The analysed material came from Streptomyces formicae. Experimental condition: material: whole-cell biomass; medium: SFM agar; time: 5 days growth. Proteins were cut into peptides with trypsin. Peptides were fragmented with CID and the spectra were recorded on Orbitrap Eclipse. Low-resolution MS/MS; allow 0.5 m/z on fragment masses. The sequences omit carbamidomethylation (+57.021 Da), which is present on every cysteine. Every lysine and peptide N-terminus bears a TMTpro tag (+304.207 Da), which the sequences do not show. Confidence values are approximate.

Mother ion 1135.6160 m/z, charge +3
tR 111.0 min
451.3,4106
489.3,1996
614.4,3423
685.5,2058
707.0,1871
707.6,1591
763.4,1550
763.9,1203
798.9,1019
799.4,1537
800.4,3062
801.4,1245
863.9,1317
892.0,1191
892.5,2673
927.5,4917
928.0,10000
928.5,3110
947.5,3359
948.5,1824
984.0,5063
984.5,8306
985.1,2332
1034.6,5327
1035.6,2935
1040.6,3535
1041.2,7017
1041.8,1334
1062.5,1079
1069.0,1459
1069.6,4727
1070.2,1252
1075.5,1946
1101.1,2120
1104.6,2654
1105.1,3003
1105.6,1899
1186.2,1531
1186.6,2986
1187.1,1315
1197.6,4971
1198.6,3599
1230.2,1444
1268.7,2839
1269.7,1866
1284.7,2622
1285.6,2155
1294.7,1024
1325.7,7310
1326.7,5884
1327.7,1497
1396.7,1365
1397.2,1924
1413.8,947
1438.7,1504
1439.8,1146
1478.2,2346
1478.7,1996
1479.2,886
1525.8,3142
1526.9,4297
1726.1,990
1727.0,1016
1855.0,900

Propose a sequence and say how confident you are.
ALPVDQAGDIGAIAEGALLGAYSFDAYK, probability 0.99

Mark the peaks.
y1 = 451.3 | b2 = 489.3 | y2 = 614.4 | b4 or y3 = 685.5 | b12(2+) = 707.0 | b13(2+) = 763.4 | b14(2+) = 799.4 | y4 or b5 = 800.4 | b15(2+) = 863.9 | b16(2+) = 892.5 | b17(2+) = 928.0 | y5 = 947.5 | y5 isotope = 948.5 | b18(2+) = 984.5 | y6 = 1034.6 | y6 isotope = 1035.6 | b19(2+) = 1040.6 | b20(2+) = 1069.0 | b21(2+) = 1105.1 | b22(2+) = 1186.6 | y7 = 1197.6 | y7 isotope = 1198.6 | y8 = 1268.7 | y8 isotope = 1269.7 | b10 = 1284.7 | b10 isotope = 1285.6 | y9 = 1325.7 | y9 isotope = 1326.7 | b26(2+) = 1396.7 | y10 = 1438.7 | y10 isotope = 1439.8 | b27(2+) = 1478.2 | b13 = 1525.8 | b15 = 1726.1 | b15 isotope = 1727.0

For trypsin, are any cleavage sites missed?
It has none.

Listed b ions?
b2, b10, b12, b13, b14, b15, b16, b17, b18, b19, b20, b21, b22, b26 and b27.

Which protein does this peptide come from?
Probable cytosol aminopeptidase (pepA, A0A291Q6F0), residues 120 to 147.